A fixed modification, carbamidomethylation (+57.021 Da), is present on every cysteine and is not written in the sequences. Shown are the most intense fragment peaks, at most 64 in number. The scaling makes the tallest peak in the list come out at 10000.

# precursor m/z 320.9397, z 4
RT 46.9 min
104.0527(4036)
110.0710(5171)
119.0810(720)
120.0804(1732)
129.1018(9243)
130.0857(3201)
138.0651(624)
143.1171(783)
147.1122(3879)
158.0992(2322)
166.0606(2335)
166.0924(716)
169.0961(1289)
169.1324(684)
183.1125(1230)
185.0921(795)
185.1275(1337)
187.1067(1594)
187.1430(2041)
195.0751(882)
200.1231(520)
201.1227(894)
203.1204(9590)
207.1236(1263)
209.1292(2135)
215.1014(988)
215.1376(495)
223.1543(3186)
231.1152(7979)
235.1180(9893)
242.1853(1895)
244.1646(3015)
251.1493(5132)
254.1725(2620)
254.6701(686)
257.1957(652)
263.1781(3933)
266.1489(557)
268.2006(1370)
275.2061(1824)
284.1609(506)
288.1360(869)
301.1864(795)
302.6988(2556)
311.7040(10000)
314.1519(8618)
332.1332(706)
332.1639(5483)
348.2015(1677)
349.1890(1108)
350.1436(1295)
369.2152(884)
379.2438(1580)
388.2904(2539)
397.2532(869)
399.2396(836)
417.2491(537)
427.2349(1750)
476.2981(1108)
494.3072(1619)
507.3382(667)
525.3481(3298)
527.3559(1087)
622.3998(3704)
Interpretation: MVTIVDPHLKK, 0.99
Modified residues: none; Chemical formula: C58H101N15O15S; Matched intensity: 77%; Bond coverage: 8 of 10; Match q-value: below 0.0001; From protein: Glucosidase II subunit alpha (MEDL_10364, A0A8S3QER1); Precursor neutral mass: 1279.730 Da; Residues the ladder does not order: M1-V2, I4-V5
Matched peaks: 104.05 is imm. M; 110.07 is imm. H; 129.10 is y1-H2O; 130.09 is y1-NH3; 147.11 is y1; 183.11 is VT-H2O internal; 187.11 is VD-CO internal; 187.14 is TI-CO internal; 201.12 is VT internal; 203.12 is a2; 207.12 is PH-CO internal; 215.10 is VD internal; 215.14 is TI internal; 223.15 is HL-CO internal; 231.12 is b2; 235.12 is PH internal; 242.19 is LK internal; 251.15 is HL internal; 257.20 is y2-H2O; 263.18 is y4++; 275.21 is y2; 311.70 is y5++; 314.15 is b3-H2O; 332.16 is b3; 348.20 is PHL internal; 350.14 is DPH internal; 369.22 is y6++; 379.24 is HLK internal; 388.29 is y3; 427.23 is b4-H2O; 476.30 is PHLK internal; 507.34 is y4-H2O; 525.35 is y4; 622.40 is y5

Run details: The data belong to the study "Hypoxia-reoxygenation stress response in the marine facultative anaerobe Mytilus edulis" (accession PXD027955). Sample source (organism): Mytilus edulis. The enzyme used for digestion was trypsin. Mass spectrometer used: Q Exactive.